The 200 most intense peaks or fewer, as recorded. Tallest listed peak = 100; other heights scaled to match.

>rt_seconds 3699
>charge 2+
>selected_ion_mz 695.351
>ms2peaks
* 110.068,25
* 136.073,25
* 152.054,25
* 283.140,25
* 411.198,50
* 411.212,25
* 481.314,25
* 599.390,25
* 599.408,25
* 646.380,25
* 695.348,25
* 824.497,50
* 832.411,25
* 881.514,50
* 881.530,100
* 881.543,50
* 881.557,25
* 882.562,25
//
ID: AGS[Phospho]GGVGPGATPLIR (0.60)
Precursor neutral mass: 1388.687 Da
Ion assignments: 283.140 [internal GPGA], 411.198 [b6-H3PO4], 481.314 [y4-NH3], 599.390 [y5], 695.348 [precursor++], 824.497 [y8], 881.514 [y9]

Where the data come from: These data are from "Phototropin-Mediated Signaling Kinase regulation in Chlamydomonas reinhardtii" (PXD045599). The sample under study is from Chlamydomonas reinhardtii. Proteins were subjected to digestion with trypsin. The data come from TripleTOF 5600.